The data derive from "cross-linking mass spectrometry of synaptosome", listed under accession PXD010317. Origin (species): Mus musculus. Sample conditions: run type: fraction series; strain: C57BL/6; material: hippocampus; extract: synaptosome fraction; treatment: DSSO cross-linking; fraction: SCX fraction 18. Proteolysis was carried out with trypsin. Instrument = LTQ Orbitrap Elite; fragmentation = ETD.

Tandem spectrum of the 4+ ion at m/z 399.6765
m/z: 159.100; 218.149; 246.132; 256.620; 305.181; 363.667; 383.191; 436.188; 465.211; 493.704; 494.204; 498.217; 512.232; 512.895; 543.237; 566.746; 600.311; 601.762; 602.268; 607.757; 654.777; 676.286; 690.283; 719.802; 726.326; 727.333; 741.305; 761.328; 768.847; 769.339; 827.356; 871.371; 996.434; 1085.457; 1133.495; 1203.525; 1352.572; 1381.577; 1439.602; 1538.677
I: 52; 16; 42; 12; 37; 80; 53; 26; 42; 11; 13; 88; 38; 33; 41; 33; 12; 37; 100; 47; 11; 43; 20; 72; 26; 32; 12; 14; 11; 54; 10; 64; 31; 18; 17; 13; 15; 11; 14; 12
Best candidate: VTSC(+57.02)HDPGDVEHSR
Confidence: 99%
Mods: carbamidomethylation on C4 | Formula: C63H98N22O25S | Theoretical neutral mass: 1594.6794 Da | Explained intensity: 80% | Bond coverage: 11 of 13 | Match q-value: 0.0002 | Protein: Seizure protein 6 (Sez6, Q7TSK2) | Taxon: Mus musculus | Precursor neutral mass: 1594.677 Da | Residues the ladder does not order: D6-G8
Peak assignments:
z1: 159.100
c2: 218.149
z2: 246.132
z4(2+): 256.620
c3: 305.181
z6(2+): 363.667
z3: 383.191
c8(2+): 436.188
c4: 465.211
c9(2+): 493.704
z13(3+): 494.204
z9(2+): 498.217
z4: 512.232
c10(2+): 543.237
z10(2+): 566.746
c5: 602.268
c11(2+): 607.757
c12(2+): 676.286
z12(2+): 690.283
c13(2+): 719.802
z6: 726.326
z6+H: 727.333
c8: 871.371
z9+H: 996.434
c10: 1085.457
z10+H: 1133.495